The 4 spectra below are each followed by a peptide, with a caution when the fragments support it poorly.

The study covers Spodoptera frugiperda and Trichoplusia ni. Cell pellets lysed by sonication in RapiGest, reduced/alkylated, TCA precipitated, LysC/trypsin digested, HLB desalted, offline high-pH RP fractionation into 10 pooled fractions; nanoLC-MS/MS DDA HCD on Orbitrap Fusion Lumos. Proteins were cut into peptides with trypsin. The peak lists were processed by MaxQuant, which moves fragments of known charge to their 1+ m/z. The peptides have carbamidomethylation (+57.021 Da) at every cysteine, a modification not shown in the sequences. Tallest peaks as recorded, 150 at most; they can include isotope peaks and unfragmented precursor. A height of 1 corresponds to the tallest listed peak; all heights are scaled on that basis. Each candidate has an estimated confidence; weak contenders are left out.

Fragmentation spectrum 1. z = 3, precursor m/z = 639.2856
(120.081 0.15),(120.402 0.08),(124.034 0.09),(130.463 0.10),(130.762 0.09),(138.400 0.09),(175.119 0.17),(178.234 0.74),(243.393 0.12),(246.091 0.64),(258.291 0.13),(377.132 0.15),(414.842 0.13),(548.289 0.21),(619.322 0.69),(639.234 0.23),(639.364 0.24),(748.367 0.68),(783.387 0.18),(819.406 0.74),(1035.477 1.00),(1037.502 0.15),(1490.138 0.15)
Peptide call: MNMFDIQSEAEAMLER as its M+1 isotope (0.99)
Chemical formula: C79H127N21O28S3 | Taxon: Trichoplusia ni
Ions assigned: 120.081 (immonium F); 175.119 (y1+); 246.091 (b2+); 377.132 (b3+); 548.289 (y4+); 619.322 (y5+); 748.367 (y6+); 819.406 (y7+); 1035.477 (y9+)

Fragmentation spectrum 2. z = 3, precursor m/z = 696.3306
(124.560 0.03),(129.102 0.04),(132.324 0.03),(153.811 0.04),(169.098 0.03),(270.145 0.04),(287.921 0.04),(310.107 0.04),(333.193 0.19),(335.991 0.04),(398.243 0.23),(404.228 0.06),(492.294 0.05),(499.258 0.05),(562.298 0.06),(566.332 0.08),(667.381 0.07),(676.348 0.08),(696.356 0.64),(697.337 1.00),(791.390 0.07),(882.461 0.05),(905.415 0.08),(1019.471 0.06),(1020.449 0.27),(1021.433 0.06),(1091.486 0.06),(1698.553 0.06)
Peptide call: KPATPATTNNADNN[Deamidated]NSAAWK (0.55); else KPATPATTNNADN[Deamidated]NNSAAWK (0.30); else KPATPATTNNADNNN[Deamidated]SAAWK (0.15)
Ions assigned for the leading candidate: 129.102 (y1-H2O+); 169.098 (PA internal); 270.145 (PAT internal); 333.193 (y2+); 398.243 (b4+); 404.228 (y3+); 562.298 (y5+); 566.332 (b6+); 667.381 (b7+); 676.348 (y6+); 882.461 (b9+); 905.415 (y8+); 1020.449 (y9+); 1091.486 (y10+)

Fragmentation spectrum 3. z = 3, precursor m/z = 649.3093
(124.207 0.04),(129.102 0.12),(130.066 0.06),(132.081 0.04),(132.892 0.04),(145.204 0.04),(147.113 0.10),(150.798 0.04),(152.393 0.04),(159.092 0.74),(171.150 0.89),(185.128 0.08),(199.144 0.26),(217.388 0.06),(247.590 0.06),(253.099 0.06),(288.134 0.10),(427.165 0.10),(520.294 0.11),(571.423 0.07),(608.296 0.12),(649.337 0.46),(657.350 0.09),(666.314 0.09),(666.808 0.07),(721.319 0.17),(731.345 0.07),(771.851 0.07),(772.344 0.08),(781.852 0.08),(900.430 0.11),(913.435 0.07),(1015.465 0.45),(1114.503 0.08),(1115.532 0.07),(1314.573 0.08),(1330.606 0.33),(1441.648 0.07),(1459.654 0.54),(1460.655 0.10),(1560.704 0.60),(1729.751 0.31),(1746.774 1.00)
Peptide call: VVWTEDTVDNEHMNKK as its M+1 isotope (0.99)
Chemical formula: C83H129N23O29S
Ions assigned: 129.102 (y1-H2O+); 147.113 (y1+); 159.092 (immonium W); 171.150 (a2+); 199.144 (b2+); 288.134 (WT internal); 520.294 (y4+); 608.296 (y10++); 657.350 (y5+); 721.319 (y12-H2O++); 771.851 (y13-H2O++); 900.430 (y7+); 1015.465 (y8+); 1330.606 (y11+); 1441.648 (y12-H2O+); 1459.654 (y12+); 1460.655 (y12+ isotope); 1560.704 (y13+); 1729.751 (y14-NH3+); 1746.774 (y14+)

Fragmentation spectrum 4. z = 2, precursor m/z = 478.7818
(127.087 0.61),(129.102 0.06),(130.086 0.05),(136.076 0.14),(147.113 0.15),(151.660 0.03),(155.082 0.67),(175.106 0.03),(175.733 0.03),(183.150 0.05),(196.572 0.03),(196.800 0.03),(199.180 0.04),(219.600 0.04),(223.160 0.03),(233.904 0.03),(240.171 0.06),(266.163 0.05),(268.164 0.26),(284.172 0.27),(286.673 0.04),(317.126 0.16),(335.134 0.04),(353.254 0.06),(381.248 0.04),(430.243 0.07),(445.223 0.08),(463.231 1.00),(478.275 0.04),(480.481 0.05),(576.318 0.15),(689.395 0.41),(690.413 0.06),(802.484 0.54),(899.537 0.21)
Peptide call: no peptide assigned